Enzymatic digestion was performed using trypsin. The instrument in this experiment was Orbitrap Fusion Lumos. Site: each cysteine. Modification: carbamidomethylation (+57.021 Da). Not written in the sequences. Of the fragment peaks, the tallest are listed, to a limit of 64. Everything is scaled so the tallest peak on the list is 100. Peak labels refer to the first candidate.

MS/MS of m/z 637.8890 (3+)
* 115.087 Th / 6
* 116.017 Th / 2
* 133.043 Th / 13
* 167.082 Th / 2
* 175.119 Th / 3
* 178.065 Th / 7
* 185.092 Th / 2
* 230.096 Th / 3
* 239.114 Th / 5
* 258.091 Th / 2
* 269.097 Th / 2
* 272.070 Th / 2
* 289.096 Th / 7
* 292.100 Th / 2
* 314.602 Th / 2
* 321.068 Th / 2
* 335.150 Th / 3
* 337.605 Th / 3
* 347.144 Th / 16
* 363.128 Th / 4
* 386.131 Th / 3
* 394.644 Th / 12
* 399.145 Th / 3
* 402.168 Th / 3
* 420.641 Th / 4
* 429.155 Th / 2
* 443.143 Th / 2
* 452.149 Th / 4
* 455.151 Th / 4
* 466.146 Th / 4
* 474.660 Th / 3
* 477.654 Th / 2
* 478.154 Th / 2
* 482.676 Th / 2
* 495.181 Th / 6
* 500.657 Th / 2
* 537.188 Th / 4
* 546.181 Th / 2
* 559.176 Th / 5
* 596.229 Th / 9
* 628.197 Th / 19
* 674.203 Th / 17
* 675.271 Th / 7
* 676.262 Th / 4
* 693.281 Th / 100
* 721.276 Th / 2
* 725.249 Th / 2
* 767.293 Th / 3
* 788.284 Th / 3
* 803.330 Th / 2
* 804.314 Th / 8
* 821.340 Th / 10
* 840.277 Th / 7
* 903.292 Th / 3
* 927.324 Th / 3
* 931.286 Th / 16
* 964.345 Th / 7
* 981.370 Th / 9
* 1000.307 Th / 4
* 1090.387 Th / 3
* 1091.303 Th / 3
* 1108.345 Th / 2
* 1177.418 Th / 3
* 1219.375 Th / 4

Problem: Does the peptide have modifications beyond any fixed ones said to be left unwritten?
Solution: Yes, list formylation on S5.

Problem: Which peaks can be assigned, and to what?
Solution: immonium C(cam) 133.04 | y1 175.12 | int(PC-CO) 230.10 | b2 239.11 | int(PC) 258.09 | int(CQ) 289.10 | int(CC) 321.07 | y2 335.15 | b5++ 337.61 | y5++ 347.14 | b6++ 386.13 | b3 399.15 | y6-H2O++ 402.17 | b7++ 466.15 | y3-NH3 478.15 | y7-NH3++ 482.68 | y3 495.18 | int(PCCQ) 546.18 | b4 559.18 | y4 596.23 | b5 674.20 | y5-H2O 675.27 | y5 693.28 | y6-H2O 803.33 | y6-NH3 804.31 | y6 821.34 | a7 903.29 | b7 931.29 | y7-NH3 964.35 | y7 981.37 | b9 1219.38

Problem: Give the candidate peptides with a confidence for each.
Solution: THCCS(fo)PCCQPTCCR
How sure: very likely, 90%